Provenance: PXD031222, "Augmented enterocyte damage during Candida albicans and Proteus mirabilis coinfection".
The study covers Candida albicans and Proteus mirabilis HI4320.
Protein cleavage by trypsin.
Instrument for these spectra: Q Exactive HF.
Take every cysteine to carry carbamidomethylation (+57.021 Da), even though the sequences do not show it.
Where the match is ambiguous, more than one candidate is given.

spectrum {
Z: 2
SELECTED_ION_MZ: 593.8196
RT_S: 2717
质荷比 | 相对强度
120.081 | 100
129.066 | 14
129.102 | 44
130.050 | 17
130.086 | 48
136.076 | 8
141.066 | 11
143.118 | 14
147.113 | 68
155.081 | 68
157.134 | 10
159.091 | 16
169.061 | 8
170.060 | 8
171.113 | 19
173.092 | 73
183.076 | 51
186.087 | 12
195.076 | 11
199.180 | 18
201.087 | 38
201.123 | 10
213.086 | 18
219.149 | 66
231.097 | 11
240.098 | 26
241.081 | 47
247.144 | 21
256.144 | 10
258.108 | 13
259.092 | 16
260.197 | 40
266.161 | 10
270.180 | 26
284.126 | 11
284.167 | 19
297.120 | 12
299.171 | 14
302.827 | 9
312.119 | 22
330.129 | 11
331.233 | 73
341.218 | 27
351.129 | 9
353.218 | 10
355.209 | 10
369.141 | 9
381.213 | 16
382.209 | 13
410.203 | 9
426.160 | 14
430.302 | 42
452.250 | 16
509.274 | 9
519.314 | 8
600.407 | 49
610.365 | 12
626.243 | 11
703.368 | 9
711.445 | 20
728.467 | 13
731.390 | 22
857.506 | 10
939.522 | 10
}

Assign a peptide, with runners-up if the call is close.
- EAEEQGLVALK	firm

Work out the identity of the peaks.
y1-H2O	129.102
y1-NH3	130.086
y1	147.113
a2	173.092
b2-H2O	183.076
b2	201.087
y2	260.197
int(GLV)	270.180
int(QGL)	299.171
b3-H2O	312.119
b3	330.129
y3	331.233
int(GLVA)	341.218
y4	430.302
y6	600.407
b6-H2O	626.243
y7-NH3	711.445
y7	728.467
y8	857.506